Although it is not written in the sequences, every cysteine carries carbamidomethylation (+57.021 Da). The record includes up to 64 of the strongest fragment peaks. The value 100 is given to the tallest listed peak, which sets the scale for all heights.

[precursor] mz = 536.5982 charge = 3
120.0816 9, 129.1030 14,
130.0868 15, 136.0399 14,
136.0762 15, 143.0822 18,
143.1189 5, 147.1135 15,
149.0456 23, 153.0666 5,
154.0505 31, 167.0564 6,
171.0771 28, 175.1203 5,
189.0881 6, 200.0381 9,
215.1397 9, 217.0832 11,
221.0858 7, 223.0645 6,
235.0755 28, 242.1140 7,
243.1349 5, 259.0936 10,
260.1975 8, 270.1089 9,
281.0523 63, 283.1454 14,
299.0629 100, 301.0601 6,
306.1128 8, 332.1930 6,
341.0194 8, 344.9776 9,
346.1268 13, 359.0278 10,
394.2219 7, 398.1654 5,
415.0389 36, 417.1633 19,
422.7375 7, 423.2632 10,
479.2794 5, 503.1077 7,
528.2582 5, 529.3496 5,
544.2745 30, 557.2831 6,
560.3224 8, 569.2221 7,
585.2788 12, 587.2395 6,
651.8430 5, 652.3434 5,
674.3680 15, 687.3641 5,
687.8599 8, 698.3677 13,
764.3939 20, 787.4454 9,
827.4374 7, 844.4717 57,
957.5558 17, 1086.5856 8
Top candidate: SM[Oxidation]ASEEIGLNHYLK (confident, 99%)
Molecular formula: C69H110N18O24S
Intensity explained: 39%
Backbone bonds with an ion: 11 of 13
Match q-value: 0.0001
Precursor neutral mass: 1606.773 Da
Order not fixed by the main ion series: S1-M2, S4-E5
Ion assignments: 147.1135: y1 | 260.1975: y2 | 423.2632: y3 | 560.3224: y4 | 674.3680: y5 | 787.4454: y6 | 394.2219: y6^2+ | 844.4717: y7 | 422.7375: y7^2+ | 957.5558: y8 | 479.2794: y8^2+ | 1086.5856: y9 | 651.8430: y11^2+ | 687.3641: y12^2+ | 235.0755: b2 | 306.1128: b3 | 129.1030: y1-H2O | 130.0868: y1-NH3 | 827.4374: y7-NH3 | 171.0771: b2-CH4SO | 242.1140: b3-CH4SO | 346.1268: internal-SEE | 417.1633: internal-ASEE | 528.2582: internal-LNHY | 136.0762: imm Y | 652.3434: y11^2+ 13C | 687.8599: y12^2+ 13C

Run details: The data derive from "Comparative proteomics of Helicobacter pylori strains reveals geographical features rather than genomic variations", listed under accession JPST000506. Sample details: organism: Helicobacter pylori. The digest was prepared with trypsin.